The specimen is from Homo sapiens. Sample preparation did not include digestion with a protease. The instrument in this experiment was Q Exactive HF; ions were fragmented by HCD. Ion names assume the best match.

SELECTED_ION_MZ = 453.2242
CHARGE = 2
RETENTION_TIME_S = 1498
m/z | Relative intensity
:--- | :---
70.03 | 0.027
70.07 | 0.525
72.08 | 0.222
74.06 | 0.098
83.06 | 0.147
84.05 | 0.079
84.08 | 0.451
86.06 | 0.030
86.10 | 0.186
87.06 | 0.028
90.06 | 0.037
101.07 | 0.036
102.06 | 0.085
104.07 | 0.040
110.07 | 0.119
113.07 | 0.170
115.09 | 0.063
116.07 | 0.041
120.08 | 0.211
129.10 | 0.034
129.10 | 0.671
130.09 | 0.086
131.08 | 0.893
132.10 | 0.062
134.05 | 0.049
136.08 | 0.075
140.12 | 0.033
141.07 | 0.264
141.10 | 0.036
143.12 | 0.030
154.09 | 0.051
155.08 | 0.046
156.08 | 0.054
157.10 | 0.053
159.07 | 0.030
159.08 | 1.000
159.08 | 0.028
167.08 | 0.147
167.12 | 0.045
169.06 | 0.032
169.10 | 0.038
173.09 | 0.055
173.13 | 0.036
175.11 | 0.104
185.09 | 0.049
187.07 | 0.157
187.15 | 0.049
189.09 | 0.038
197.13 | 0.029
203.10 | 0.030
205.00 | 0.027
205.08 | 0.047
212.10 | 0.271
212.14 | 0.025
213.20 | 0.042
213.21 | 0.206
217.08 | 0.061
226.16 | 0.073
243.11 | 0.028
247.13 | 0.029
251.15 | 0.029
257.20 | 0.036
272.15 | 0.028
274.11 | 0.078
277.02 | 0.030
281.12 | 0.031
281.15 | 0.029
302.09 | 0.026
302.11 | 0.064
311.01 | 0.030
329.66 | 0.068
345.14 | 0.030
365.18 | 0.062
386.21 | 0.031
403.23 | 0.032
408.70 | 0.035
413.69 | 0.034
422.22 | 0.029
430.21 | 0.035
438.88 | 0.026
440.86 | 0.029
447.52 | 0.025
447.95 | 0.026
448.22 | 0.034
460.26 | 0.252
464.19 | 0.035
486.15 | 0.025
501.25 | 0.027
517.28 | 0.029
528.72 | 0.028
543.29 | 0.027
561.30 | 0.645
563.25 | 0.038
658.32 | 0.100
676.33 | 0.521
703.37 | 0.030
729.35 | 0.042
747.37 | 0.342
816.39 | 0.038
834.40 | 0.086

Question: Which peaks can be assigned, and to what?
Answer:
b2: 159.08
a2: 131.08
y5: 561.30
y6: 676.33
y7: 747.37
b3-H2O: 212.10
b2-H2O: 141.07
y4: 460.26
imm L/I: 86.10
internal AD: 187.07
y6-H2O: 658.32
imm T: 74.06
y8: 834.40
internal SAD: 274.11
y6-H2O²⁺: 329.66
y1: 132.10
y7-H2O²⁺: 365.18
internal DT: 217.08
y7-H2O: 729.35
internal DT-CO: 189.09
y8-H2O: 816.39
y8-H2O²⁺: 408.70
internal DTGR: 430.21
y3: 403.23
y3-NH3: 386.21
b4: 345.14
y5²⁺: 281.15
y2: 247.13
y5-H2O²⁺: 272.15
y5-H2O: 543.29

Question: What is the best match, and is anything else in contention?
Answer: ASADTGRDL 99%

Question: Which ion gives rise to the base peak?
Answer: What appears at m/z 159.08 is b2, namely the first 2 residues (AS), charge 1+.

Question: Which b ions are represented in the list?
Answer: b2 and b4.